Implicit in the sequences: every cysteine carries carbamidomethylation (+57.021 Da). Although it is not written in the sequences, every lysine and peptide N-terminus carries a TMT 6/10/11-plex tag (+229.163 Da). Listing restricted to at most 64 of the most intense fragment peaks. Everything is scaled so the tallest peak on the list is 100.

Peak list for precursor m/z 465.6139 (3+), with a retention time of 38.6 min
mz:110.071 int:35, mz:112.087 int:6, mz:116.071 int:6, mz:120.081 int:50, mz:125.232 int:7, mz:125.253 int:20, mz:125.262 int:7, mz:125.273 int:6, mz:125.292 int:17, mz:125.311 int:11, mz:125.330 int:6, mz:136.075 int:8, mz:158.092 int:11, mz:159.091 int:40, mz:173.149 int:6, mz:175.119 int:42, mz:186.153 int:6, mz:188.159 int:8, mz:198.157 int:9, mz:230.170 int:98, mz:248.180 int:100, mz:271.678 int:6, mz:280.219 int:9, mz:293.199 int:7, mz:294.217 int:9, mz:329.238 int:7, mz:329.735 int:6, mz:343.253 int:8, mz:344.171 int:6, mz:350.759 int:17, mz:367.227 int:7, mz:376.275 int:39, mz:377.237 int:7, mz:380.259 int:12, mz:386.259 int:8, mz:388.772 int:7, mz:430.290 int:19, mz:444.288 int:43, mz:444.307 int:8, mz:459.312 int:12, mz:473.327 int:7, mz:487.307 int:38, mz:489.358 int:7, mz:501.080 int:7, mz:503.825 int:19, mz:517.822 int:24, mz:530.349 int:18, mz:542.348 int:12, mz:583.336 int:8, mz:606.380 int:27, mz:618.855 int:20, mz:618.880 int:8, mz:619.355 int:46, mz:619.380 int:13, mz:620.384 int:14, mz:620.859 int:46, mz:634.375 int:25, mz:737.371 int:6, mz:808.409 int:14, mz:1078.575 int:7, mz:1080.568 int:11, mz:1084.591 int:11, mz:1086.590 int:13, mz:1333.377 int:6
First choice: KATQFWR (confidence 0.99)
Molecular formula: C60[13C]8H105N15[15N]2O14
Cleavages seen: 6 of 6
From protein: Protein disulfide-isomerase (pdia4, A0A8C5CLM6)
Protein positions: 428-434
Neutral mass: 1393.820 Da
Stretches of unproven order: none
Assigned peaks: intact tag = 230.170, Imm-F = 120.081, b4²⁺ = 444.288, y1 = 175.119, Imm-W = 159.091, b5²⁺ = 517.822, y6 = 808.409, b3²⁺ = 380.259, y1-NH3 = 158.092, b1²⁺ = 294.217, y2-NH3 = 344.171, y5 = 737.371, Imm-R-NH3 = 112.087, b2²⁺ = 329.735

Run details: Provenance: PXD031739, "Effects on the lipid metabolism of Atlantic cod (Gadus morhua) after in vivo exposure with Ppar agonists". The biological material was derived from Gadus morhua. Sample details: material: liver. Digestion: trypsin. Instrument used: Q Exactive. Fragmentation used: HCD.